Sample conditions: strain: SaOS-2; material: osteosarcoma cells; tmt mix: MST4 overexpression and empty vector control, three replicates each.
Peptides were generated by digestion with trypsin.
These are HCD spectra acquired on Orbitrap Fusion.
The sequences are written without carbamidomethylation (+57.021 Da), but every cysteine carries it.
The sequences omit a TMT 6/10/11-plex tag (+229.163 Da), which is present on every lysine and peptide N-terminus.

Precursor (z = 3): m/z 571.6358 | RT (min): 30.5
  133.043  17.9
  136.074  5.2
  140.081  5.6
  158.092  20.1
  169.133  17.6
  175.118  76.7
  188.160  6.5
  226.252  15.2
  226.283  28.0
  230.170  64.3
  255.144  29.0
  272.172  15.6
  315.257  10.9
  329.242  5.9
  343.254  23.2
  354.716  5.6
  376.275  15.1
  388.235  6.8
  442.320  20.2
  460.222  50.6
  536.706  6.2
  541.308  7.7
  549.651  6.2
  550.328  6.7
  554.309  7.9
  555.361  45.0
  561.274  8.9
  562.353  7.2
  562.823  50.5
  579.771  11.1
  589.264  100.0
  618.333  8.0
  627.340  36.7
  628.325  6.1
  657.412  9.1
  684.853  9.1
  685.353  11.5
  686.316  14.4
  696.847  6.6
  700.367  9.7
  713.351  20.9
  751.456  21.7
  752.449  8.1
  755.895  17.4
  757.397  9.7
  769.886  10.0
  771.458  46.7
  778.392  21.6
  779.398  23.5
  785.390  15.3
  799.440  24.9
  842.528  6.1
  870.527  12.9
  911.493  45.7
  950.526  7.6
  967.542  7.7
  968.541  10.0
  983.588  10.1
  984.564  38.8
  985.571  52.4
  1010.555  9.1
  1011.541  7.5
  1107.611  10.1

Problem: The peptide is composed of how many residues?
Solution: Number of residues: 13.

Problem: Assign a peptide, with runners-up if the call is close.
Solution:
1) DDEPVCGRPLGIR	0.99

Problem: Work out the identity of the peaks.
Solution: 133.043 (imm. C(cam)), 158.092 (y(1)-NH3), 175.118 (y(1)), 230.170 (whole tag), 460.222 (b(2)), 554.309 (y(10)-NH3²⁺), 555.361 (y(5)), 561.274 (a(3)), 562.823 (y(10)²⁺), 579.771 (b(8)²⁺), 589.264 (b(3)), 618.333 (y(11)-H2O²⁺), 627.340 (y(11)²⁺), 686.316 (b(4)), 713.351 (b(11)²⁺), 751.456 (y(7)-NH3), 769.886 (b(12)²⁺), 785.390 (b(5)), 911.493 (y(8)-NH3), 1010.555 (y(9)-NH3), 1107.611 (y(10)-NH3)

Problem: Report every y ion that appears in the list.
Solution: y1, y5, y10 and y11.

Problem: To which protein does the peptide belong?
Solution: Adipocyte plasma membrane-associated protein (APMAP, Q9HDC9), residues 144 to 156.

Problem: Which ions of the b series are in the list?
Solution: b2, b3, b4, b5, b8, b11 and b12.